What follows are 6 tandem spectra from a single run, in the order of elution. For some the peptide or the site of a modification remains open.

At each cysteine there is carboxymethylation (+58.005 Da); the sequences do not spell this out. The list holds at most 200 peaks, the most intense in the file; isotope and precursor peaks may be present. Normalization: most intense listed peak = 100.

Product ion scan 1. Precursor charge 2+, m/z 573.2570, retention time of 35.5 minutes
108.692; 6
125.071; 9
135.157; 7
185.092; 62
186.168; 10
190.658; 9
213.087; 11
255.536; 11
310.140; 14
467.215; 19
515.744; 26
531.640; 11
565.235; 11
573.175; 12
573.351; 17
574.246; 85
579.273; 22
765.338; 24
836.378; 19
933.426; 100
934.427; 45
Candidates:
1) DPPAADS[+27.9949]TTSR	30%
2) DPPAADSTTS[+27.9949]R	30%
3) DPPAADST[+27.9949]TSR	10%
4) DPPAADSTT[+27.9949]SR	10%
The peaks do not settle the modification site.
Peak labels for the leading candidate:
185.092	a2+
213.087	b2+
310.140	b3+
467.215	y9++
515.744	y10++
579.273	y5+
765.338	y7+
836.378	y8+
933.426	y9+
934.427	y9+ 13C

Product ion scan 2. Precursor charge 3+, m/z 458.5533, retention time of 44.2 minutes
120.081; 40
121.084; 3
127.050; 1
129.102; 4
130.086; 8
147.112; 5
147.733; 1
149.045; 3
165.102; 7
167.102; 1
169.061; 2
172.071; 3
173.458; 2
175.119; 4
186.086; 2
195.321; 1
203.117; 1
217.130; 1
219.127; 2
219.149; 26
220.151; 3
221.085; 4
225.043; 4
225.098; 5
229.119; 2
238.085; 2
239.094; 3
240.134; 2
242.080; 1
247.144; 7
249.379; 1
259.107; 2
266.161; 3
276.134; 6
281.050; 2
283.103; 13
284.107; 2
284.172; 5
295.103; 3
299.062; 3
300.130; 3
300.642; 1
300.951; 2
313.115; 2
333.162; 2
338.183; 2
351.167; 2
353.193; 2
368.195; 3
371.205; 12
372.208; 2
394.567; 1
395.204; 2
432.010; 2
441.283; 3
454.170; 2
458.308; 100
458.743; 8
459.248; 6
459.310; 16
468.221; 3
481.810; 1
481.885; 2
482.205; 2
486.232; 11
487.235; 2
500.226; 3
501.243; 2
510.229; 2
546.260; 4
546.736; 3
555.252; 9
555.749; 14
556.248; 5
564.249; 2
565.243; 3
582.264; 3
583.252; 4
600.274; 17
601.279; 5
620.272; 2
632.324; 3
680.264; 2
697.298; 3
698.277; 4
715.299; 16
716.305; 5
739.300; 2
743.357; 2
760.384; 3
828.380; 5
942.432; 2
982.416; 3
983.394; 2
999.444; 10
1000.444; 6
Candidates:
1) VFQGNLDNN[+0.9840]SHK	95%
Precursor mass error: +0.7 ppm
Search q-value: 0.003
Peak labels:
120.081	imm(F)
121.084	imm(F) 13C
129.102	y1-H2O+
130.086	y1-NH3+
147.112	y1+
172.071	internal GN
186.086	internal QG
219.149	a2+
220.151	a2+ 13C
225.098	internal SH
229.119	internal LD
247.144	b2+
266.161	y2-H2O+
276.134	internal FQ
284.172	y2+
300.130	internal QGN
300.642	y5++
353.193	y3-H2O+
371.205	y3+
372.208	y3+ 13C
454.170	internal NN[+0.9840]SH
468.221	y4-H2O+
486.232	y4+
487.235	y4+ 13C
500.226	y9++
546.260	b5+
555.252	y10-H2O++
555.749	y10-NH3++
556.248	y10-NH3++ 13C
564.249	y10++
582.264	y5-H2O+
583.252	y5-NH3+
600.274	y5+
601.279	y5+ 13C
697.298	y6-H2O+
698.277	y6-NH3+
715.299	y6+
716.305	y6+ 13C
828.380	y7+
942.432	y8+
982.416	y9-NH3+
999.444	y9+
1000.444	y9+ 13C

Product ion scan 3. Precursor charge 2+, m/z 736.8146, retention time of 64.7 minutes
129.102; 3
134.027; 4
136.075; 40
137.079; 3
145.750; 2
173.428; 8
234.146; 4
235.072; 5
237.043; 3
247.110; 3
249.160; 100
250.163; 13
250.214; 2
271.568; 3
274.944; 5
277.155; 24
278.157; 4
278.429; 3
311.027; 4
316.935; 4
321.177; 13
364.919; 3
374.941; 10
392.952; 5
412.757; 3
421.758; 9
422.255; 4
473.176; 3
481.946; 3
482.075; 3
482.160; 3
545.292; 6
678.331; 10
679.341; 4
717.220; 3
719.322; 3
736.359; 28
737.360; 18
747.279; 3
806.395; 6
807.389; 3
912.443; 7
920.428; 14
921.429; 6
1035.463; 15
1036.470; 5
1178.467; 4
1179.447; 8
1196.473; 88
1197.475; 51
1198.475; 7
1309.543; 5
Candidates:
1) YICDNQDT[+27.9949]ISSK	85%
Precursor mass error: +0.6 ppm
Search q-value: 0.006
Peak labels:
129.102	y1-H2O+
136.075	imm(Y)
137.079	imm(Y) 13C
234.146	y2+
249.160	a2+
250.163	a2+ 13C
277.155	b2+
278.157	b2+ 13C
321.177	y3+
545.292	y5-H2O+
678.331	y6+
679.341	y6+ 13C
806.395	y7+
920.428	y8+
921.429	y8+ 13C
1035.463	y9+
1036.470	y9+ 13C
1178.467	y10-H2O+
1179.447	y10-NH3+
1196.473	y10+
1197.475	y10+ 13C
1198.475	y10+ 13C2
1309.543	y11+

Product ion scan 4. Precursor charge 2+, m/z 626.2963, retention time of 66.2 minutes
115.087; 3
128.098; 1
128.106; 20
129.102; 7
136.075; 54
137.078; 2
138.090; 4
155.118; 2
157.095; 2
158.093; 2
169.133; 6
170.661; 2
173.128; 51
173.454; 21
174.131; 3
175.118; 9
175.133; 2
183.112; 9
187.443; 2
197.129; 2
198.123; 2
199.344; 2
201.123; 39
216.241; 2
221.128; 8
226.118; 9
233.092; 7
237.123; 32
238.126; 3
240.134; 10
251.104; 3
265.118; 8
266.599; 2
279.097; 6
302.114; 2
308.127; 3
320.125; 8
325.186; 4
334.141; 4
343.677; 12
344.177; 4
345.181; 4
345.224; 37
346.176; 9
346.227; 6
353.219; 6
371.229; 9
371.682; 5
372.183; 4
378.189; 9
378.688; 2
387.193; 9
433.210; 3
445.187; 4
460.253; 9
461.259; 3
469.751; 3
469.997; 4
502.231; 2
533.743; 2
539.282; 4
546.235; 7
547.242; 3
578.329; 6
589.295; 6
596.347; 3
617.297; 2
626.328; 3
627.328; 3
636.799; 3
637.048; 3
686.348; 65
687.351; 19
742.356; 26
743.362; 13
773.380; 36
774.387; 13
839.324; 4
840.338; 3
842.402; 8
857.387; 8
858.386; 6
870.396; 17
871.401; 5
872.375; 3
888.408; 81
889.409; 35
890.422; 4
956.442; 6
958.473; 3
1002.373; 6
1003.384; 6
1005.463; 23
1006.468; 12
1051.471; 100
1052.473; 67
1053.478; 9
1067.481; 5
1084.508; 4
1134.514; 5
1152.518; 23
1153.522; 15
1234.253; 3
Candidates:
1) VTYS[+27.9949]SPEDGIR	90%
Precursor mass error: +0.1 ppm
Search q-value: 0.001
Peak labels:
136.075	imm(Y)
137.078	imm(Y) 13C
158.093	y1-NH3+
173.128	a2+
174.131	a2+ 13C
175.118	y1+
183.112	b2-H2O+
201.123	b2+
237.123	internal TY-CO
238.126	internal TY-CO 13C
251.104	internal YS[+27.9949]-CO
265.118	internal TY
279.097	internal YS[+27.9949]
343.677	y6++
344.177	y6++ 13C
345.224	y3+
346.176	b3-H2O+
346.227	y3+ 13C
378.189	y7-H2O++
378.688	y7-H2O++ 13C
387.193	y7++
460.253	y4+
461.259	y4+ 13C
589.295	y5+
617.297	p-H2O++
686.348	y6+
687.351	y6+ 13C
773.380	y7+
774.387	y7+ 13C
870.396	y8-H2O+
871.401	y8-H2O+ 13C
888.408	y8+
889.409	y8+ 13C
1051.471	y9+
1052.473	y9+ 13C
1053.478	y9+ 13C2
1134.514	y10-H2O+
1152.518	y10+
1153.522	y10+ 13C

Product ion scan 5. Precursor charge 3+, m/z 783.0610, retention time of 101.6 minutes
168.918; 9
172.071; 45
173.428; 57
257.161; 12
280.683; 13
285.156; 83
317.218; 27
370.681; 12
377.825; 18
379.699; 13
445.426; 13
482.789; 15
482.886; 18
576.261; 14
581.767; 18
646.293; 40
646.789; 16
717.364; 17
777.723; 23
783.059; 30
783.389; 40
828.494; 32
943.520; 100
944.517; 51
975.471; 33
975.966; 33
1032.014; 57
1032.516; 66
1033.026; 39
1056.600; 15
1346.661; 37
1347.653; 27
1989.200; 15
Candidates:
1) NGLLTDHHICEIN[+0.9840]GQNVIGLK	90%
Precursor mass error: -1.1 ppm
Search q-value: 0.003
Peak labels:
172.071	b2+
257.161	a3+
285.156	b3+
317.218	y3+
581.767	b10++
646.293	b11++
646.789	b11++ 13C
783.059	p+++
783.389	p+++ 13C
828.494	y8+
943.520	y9+
944.517	y9+ 13C
975.471	y17++
975.966	y17++ 13C
1032.014	y18++
1032.516	y18++ 13C
1033.026	y18++ 13C2
1056.600	y10+
1346.661	y12+

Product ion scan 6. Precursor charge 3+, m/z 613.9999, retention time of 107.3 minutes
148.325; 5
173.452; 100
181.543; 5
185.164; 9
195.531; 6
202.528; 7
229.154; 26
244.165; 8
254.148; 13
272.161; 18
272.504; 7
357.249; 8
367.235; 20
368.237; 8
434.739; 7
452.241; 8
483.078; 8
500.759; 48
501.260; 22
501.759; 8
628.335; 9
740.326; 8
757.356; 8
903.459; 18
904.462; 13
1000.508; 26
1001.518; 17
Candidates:
1) VLVDASAALPPDGNLYPK	60%
Peak labels:
185.164	a2+
244.165	y2+
500.759	y9++
501.260	y9++ 13C
501.759	y9++ 13C2
628.335	y12++
903.459	y8+
904.462	y8+ 13C
1000.508	y9+
1001.518	y9+ 13C

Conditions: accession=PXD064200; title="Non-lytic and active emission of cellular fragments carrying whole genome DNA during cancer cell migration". The biological source of the sample is Mus musculus. Proteins were digested with trypsin. Spectra were acquired on Orbitrap Fusion.